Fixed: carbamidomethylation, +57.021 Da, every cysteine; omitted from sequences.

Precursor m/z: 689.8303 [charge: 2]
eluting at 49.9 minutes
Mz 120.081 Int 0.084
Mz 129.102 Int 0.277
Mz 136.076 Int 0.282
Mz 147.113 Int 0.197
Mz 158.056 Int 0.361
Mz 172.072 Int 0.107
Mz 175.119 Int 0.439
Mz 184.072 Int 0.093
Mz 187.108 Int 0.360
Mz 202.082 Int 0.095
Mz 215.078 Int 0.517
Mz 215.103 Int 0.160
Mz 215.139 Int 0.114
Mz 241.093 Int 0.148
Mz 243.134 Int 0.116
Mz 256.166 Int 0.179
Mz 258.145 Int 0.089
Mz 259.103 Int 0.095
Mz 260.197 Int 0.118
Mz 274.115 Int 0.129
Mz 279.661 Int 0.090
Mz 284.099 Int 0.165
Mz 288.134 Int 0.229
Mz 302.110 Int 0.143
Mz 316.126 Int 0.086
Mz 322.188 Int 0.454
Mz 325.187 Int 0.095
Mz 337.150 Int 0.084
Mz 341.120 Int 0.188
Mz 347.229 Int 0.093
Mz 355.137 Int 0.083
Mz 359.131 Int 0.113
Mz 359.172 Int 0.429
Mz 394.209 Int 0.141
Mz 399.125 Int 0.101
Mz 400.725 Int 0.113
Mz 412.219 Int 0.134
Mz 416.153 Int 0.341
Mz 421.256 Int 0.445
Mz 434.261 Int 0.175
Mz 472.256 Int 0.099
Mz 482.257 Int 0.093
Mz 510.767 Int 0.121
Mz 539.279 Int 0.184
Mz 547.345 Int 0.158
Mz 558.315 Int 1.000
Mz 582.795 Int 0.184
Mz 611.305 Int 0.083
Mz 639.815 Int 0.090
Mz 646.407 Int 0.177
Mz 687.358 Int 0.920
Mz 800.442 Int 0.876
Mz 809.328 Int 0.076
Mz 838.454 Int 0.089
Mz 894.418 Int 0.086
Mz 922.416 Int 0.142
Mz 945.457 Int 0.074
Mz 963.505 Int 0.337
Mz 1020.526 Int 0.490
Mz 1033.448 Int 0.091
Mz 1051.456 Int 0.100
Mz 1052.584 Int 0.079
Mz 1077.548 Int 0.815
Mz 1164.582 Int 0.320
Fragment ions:
* 175.12 = y1+ +R
* 322.19 = y2+ +F
* 421.26 = y3+ +V
* 558.32 = y4+ +H
* 687.36 = y5+ +E
* 800.44 = y6+ +L
* 400.73 = y6++
* 963.51 = y7+ +Y
* 482.26 = y7++
* 1020.53 = y8+ +G
* 510.77 = y8++
* 1077.55 = y9+ +G
* 539.28 = y9++
* 1164.58 = y10+ +S
* 582.80 = y10++
* 611.31 = y11++ +G
* 639.82 = y12++ +G
* 158.06 = b2+ +[Carbamyl]-GG
* 215.08 = b3+ +G
* 302.11 = b4+ +S
* 359.13 = b5+ +G
* 416.15 = b6+ +G
* 284.10 = b4-H2O+
* 341.12 = b5-H2O+
* 274.12 = a4+
* 184.07 = int GGS-H2O
* 202.08 = int GGS
* 215.14 = int LE-CO
* 243.13 = int LE
* 259.10 = int GGSG
* 120.08 = immonium F
* 136.08 = immonium Y
Peptide call: [Carbamyl]-GGGSGGYLEHVFR
Certainty: 99%
PTMs: carbamylation on the N-terminus; Intensity explained: 68%; Bond coverage: 12 of 12; Organism: Homo sapiens; Order not shown by the fragments: none

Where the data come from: The sample was prepared from Homo sapiens. Sample conditions: clinical group: histologically normal; time: adult; material: monocytes; extract: basic reversed-phase peptide fractionation; method: basic reversed-phase fractionation, LTQ Orbitrap Elite; fraction: 15. Digested with trypsin. Fragmentation = HCD.